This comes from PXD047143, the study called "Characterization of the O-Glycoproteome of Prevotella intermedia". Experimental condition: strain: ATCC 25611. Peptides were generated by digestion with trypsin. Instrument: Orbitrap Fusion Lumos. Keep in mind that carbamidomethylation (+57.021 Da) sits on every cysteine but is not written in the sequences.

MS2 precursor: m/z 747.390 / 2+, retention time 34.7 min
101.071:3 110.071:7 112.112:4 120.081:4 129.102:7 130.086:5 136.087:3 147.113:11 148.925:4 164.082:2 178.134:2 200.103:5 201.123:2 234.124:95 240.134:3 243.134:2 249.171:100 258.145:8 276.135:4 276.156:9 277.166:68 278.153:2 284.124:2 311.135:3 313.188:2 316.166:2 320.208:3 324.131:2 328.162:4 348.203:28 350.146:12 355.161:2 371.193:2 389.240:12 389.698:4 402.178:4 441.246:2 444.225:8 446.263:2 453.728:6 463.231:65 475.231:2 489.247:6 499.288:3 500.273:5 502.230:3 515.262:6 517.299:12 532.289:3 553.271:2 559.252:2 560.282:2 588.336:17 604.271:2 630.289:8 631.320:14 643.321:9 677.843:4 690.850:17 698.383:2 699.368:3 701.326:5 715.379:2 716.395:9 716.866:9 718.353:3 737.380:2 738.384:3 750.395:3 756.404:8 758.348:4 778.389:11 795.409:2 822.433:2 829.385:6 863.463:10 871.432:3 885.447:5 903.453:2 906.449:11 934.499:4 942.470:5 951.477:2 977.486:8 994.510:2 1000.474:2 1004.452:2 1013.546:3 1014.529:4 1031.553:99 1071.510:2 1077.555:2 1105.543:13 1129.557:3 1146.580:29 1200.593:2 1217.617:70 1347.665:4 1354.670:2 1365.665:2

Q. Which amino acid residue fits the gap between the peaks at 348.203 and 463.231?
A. Taking the difference yields 115.028, in agreement with aspartate (D), residue mass 115.027.

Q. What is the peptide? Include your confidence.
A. (+26.02)-LHADPAFQAQLEK, strong, 85%

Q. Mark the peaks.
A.
- imm. Q, 101.071
- imm. H, 110.071
- a1, 112.112
- imm. F, 120.081
- y1-H2O, 129.102
- y1-NH3, 130.086
- y1, 147.113
- int. QA, 200.103
- int. LE, 243.134
- a2, 249.171
- y2-H2O, 258.145
- int. FQ, 276.135
- y2, 276.156
- b2, 277.166
- int. ADP, 284.124
- int. AQL, 313.188
- b6++, 316.166
- a3, 320.208
- int. HAD, 324.131
- int. QAQ, 328.162
- b3, 348.203
- int. ADPA, 355.161
- int. QLE, 371.193
- y3, 389.240
- b7++, 389.698
- int. QAQL, 441.246
- int. PAFQ, 444.225
- b8++, 453.728
- b4, 463.231
- int. FQAQ, 475.231
- b9++, 489.247
- y4-H2O, 499.288
- y4-NH3, 500.273
- int. PAFQA, 515.262
- y4, 517.299
- a5, 532.289
- b10++, 553.271
- b5, 560.282
- y5, 588.336
- b6, 631.320
- int. PAFQAQ, 643.321
- y12++, 677.843
- y6-H2O, 698.383
- y6-NH3, 699.368
- y6, 716.395
- precursor-H2O++, 738.384
- a7, 750.395
- b7, 778.389
- y7, 863.463
- b8, 906.449
- y8, 934.499
- b9, 977.486
- y9-H2O, 1013.546
- y9-NH3, 1014.529
- y9, 1031.553
- a10, 1077.555
- b10, 1105.543
- y10-NH3, 1129.557
- y10, 1146.580
- y11, 1217.617
- b12, 1347.665
- y12, 1354.670

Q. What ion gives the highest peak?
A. Identity of m/z 249.171: a2 - the first 2 residues (LH), charge 1+, minus CO.

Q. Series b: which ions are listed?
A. b2, b3, b4, b5, b6, b7, b8, b9, b10 and b12.

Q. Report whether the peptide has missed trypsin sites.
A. No missed cleavages.

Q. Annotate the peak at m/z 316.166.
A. mz=316.166; ion=b6++; description=the first 6 residues (LHADPA), charge 2+